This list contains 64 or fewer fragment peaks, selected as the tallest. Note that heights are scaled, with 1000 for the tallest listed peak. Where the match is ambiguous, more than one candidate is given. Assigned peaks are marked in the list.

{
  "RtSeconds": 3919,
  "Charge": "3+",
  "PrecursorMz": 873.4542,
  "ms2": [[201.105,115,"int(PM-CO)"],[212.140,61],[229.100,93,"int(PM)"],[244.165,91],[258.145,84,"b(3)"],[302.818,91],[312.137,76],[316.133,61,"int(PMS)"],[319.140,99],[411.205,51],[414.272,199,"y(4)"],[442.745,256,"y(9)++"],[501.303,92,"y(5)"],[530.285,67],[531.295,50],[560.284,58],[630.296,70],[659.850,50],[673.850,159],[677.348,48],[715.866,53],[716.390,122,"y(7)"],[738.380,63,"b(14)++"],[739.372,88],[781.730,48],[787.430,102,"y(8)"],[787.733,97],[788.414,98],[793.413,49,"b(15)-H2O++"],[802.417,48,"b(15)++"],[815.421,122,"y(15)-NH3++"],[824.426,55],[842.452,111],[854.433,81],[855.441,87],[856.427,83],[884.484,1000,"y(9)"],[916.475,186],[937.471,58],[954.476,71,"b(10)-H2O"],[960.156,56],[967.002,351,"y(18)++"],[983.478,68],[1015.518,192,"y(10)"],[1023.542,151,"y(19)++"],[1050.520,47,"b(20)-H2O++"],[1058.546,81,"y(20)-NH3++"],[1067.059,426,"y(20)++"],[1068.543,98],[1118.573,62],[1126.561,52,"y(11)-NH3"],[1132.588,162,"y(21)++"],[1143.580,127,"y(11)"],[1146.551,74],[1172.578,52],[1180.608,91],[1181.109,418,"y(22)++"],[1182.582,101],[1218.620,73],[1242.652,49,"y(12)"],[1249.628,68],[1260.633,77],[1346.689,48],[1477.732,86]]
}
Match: VGTPMSLTGQRFTVQMPASQSPAVK, probability 0.99
Chemical formula: C113H188N32O35S2 | Monoisotopic mass: 2617.3356 Da | Intensity explained: 60% | Cleavages seen: 13 of 24 | Source protein: Transcription initiation factor TFIID subunit 9 (Taf9, Q8VI33) | Position in protein: 176-200 | Organism: Mus musculus | Order taken from the database: V1-T3, T8-T13, S19-Q20, P22-K25

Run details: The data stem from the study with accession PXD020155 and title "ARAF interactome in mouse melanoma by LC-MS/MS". Origin (species): Mus musculus. The sample: strain: NRAS-mutated mouse melanoma cells; material: cultured melanoma cells; medium: HAM F-12 with 10% fetal bovine serum; extract: anti-ARAF immunoprecipitation, on-bead tryptic digest. Protease: trypsin. Tandem mass spectra were obtained on Q Exactive HF-X by means of HCD fragmentation.